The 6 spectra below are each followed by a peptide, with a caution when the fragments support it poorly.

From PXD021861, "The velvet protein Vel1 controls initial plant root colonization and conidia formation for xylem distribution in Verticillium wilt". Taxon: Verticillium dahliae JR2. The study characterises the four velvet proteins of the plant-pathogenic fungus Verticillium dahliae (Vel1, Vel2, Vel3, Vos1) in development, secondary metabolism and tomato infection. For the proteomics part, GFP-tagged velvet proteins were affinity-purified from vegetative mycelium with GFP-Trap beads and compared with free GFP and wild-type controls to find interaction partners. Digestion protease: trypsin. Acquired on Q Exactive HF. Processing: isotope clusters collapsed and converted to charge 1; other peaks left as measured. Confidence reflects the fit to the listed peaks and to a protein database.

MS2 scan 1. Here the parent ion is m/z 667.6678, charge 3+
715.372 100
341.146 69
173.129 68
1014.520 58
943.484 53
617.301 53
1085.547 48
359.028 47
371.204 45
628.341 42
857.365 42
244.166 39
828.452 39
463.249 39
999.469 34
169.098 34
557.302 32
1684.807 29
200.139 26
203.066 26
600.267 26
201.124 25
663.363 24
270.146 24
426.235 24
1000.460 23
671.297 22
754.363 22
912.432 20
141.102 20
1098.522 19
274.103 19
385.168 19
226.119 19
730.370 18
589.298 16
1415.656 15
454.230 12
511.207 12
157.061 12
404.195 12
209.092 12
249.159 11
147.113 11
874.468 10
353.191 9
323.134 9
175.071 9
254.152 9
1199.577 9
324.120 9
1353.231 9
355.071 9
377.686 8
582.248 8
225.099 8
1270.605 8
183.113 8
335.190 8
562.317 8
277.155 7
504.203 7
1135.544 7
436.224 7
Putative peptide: SDLPATNGSAAADLSASVHSK via the M+2 peak, probability 85%; else SDLPATN[Deamidated]GSAAADLSASVHSK via the M+1 peak, probability 10%
Modified residues: none
Bonds covered: 10 of 20
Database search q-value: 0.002
Stretches of unproven order: S1-D2, L3-A10, S17-V18, H19-S20
Fragment annotation for the first candidate:
715.372 y_7
1014.520 y_10
943.484 y_9
1085.547 y_11
371.204 y_3
628.341 y_6
828.452 y_8
557.302 y_5
203.066 b_2
270.146 int PAT
147.113 y_1
353.191 y_3-H2O
175.071 a_2

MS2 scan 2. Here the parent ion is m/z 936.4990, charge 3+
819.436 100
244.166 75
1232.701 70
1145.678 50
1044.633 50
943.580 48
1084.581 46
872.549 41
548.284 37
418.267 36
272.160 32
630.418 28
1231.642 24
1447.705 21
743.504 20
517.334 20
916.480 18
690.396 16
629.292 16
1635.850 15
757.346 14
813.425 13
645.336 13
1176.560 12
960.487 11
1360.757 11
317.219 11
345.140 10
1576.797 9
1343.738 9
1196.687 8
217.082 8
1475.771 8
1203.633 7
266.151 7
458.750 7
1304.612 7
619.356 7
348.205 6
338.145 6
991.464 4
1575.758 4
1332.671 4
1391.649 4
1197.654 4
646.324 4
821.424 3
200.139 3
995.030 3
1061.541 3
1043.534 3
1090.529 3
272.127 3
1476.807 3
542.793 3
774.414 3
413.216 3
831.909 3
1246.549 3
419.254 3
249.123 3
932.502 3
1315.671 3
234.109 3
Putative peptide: [Carbamidomethyl]-TLPIHAEPPAFTDQSTTAEILVTGIK, probability 50%
Fragment annotation:
819.436 b_7
244.166 a_2
1232.701 y_12
1145.678 y_11
1044.633 y_10
943.580 y_9
1084.581 b_10
872.549 y_8
548.284 int PIHAE
418.267 y_4
272.160 b_2
630.418 y_6
1231.642 b_11
1447.705 b_13
743.504 y_7
517.334 y_5
916.480 b_8
690.396 b_6
629.292 int PPAFTD
645.336 int PIHAEP
1360.757 y_13
317.219 y_3
345.140 int TDQ
1343.738 y_13-NH3
217.082 int TD
1475.771 y_14
266.151 int PPA
458.750 b_8++
619.356 b_5
348.205 int PIH
338.145 int HAE
1575.758 b_14
1332.671 b_12
995.030 y_19++
542.793 b_10++
413.216 int PPAF
831.909 b_15++
249.123 int FT

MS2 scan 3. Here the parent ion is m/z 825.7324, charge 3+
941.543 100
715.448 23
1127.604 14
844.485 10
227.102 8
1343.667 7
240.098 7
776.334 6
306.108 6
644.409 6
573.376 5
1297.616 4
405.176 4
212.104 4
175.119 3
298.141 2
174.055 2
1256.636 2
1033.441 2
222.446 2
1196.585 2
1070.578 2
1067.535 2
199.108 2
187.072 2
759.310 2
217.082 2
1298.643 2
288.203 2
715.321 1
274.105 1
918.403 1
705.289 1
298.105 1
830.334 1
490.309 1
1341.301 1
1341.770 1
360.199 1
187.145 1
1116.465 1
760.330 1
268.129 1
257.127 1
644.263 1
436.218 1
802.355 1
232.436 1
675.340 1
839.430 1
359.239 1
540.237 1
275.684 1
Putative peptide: SW[Dioxidation]VWNAAADVSEGEPEAATLAIR, probability 90%
Modified residues: dioxidation on W2
Bonds covered: 18 of 22
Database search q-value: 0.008
Stretches of unproven order: S1-W2, W4-N5, T19-L20
Fragment annotation:
941.543 y_9
715.448 y_7
1127.604 y_11
844.485 y_8
227.102 int EP
1343.667 y_13
776.334 b_6
306.108 b_2
644.409 y_6
573.376 y_5
405.176 b_3
175.119 y_1
298.141 int PEA
1256.636 y_12
1033.441 b_9
1070.578 y_10
199.108 int EP-CO
187.072 int AD
759.310 b_6-NH3
217.082 int SE
288.203 y_2
274.105 int SEG
918.403 b_8
705.289 b_5
830.334 b_7-NH3
359.239 y_3

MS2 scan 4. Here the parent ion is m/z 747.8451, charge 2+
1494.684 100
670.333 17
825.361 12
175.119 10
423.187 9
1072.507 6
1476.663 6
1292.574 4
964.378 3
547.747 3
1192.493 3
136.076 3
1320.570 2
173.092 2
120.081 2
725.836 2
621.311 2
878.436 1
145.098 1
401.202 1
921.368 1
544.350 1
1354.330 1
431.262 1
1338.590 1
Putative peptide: ATLDISSDFGYGAR with a sodium ion in place of a proton (+21.982 Da); the site is not settled, probability 40%
Fragment annotation:
1494.684 prec
670.333 y_6
825.361 b_8
175.119 y_1
423.187 b_4
1072.507 y_10
1292.574 a_13
136.076 imm. Y
1320.570 b_13
173.092 b_2
120.081 imm. F
145.098 a_2

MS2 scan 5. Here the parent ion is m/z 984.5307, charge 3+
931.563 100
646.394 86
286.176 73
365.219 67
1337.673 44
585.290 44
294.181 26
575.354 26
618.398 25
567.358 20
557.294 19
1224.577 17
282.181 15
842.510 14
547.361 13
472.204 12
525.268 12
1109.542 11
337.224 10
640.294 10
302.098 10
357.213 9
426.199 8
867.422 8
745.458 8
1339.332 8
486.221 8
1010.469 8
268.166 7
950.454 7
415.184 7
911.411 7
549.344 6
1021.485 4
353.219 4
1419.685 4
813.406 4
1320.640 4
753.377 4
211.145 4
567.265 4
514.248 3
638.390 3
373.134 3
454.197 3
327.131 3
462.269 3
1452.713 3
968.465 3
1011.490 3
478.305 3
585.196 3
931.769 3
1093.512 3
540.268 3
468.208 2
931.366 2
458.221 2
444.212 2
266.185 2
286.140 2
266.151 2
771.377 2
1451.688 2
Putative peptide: VAN[Deamidated]GEIPNDVVDLNTAANLVPPVAPLAPVA, probability 85%
Modified residues: deamidation on N3
Bonds covered: 12 of 29
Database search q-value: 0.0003
Stretches of unproven order: V1-N3, G4-E5, P7-D9, T15-V20, P21-V23, A24-L26, P28-A30
Fragment annotation:
931.563 y_10
286.176 y_3
365.219 int PPVA
1337.673 b_13
585.290 b_6
294.181 int VPP
575.354 int PPVAPL
557.294 a_6
1224.577 b_12
282.181 int APL
472.204 b_5
525.268 int PNDVV
1109.542 b_11
640.294 int PNDVVD
302.098 int N[Deamidated]GE
357.213 y_4
426.199 int PNDV
268.166 y_3-H2O
415.184 int N[Deamidated]GEI
911.411 b_9
549.344 int PVAPLA
353.219 int APLA
1320.640 b_13-NH3
211.145 int IP
638.390 y_7
373.134 int AN[Deamidated]GE
454.197 b_5-H2O
327.131 int PND
462.269 int PPVAP
478.305 int PVAPL
444.212 a_5
286.140 b_3
1451.688 b_14

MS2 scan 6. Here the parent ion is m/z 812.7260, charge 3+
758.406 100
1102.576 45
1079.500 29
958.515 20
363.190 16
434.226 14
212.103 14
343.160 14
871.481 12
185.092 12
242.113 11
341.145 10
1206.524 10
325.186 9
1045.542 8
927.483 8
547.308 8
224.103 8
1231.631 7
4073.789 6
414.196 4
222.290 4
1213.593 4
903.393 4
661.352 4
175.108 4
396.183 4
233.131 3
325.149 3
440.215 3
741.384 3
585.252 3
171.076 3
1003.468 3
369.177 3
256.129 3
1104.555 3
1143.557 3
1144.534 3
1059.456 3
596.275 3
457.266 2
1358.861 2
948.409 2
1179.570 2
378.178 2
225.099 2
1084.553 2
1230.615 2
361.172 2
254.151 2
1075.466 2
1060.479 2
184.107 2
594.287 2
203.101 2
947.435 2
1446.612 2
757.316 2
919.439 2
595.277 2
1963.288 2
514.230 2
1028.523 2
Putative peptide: ASTTASTSHTNFQGSSLPNLASEK, probability 99%
Modified residues: none
Bonds covered: 12 of 23
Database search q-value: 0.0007
Stretches of unproven order: A1-T4, A5-N11, S22-K24
Fragment annotation:
758.406 y_7
1102.576 y_11
958.515 y_9
363.190 y_3
434.226 y_4
212.103 int PN
343.160 b_4-H2O
871.481 y_8
185.092 int TT-H2O
242.113 b_3-H2O
1206.524 b_12
325.186 int LPN
1045.542 y_10
547.308 y_5
414.196 b_5-H2O
1213.593 y_12-NH3
661.352 y_6
175.108 int TT-CO
741.384 y_7-NH3
1059.456 b_11
225.099 int SH
1084.553 y_11-H2O
1230.615 y_12
361.172 b_4
184.107 int PN-CO
203.101 int TT
1028.523 y_10-NH3